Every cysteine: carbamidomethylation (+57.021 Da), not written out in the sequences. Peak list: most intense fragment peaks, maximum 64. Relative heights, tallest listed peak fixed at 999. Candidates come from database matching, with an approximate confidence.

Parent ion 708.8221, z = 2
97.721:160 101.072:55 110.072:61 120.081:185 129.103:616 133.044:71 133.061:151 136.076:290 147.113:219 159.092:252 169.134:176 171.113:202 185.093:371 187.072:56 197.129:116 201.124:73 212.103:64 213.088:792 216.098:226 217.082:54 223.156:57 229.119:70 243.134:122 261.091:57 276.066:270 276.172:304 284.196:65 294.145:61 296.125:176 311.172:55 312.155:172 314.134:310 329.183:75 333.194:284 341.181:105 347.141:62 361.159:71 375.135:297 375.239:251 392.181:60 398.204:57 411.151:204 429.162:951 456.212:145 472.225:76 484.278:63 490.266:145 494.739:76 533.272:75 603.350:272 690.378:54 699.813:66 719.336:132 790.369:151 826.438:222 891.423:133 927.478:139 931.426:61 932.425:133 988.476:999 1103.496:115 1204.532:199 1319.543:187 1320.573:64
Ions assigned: y1-H2O at 129.103, y1 at 147.113, W immonium at 159.092, a2 at 185.093, int AD at 187.072, b2 at 213.088, int DT at 217.082, b3-H2O at 296.125, b3 at 314.134, y2 at 333.194, int PTAA at 341.181, b4-H2O at 411.151, b4 at 429.162, int PTAAD at 456.212, y9 2+ at 494.739, y4 at 533.272, precursor-H2O 2+ at 699.813, y6 at 719.336, y7 at 790.369, y8 at 891.423, y9 at 988.476, y10 at 1103.496, y11 at 1204.532
Peptide: PDTDPTAADAEWK
Match confidence: 99%
Modified residues: none; Molecular formula: C61H89N15O24; Theoretical neutral mass: 1415.6205 Da; Bonds covered: 9 of 12; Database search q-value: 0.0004; From protein: Calponin-homology (CH) domain-containing protein (NEMVEDRAFT_v1g239614, A7RNL3); Protein positions: 352-364; Neutral mass: 1415.630 Da; Specificity: one end was not made by the enzyme; Stretches of unproven order: P1-D2, A8-D9, A10-E11

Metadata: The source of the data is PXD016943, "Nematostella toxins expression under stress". Sample origin: Nematostella vectensis. Experimental condition: material: whole polyps (3 females pooled); strain: North Carolina population; treatment: control (20 °C, normal conditions). Proteolysis: trypsin. Measured on Q Exactive (HCD).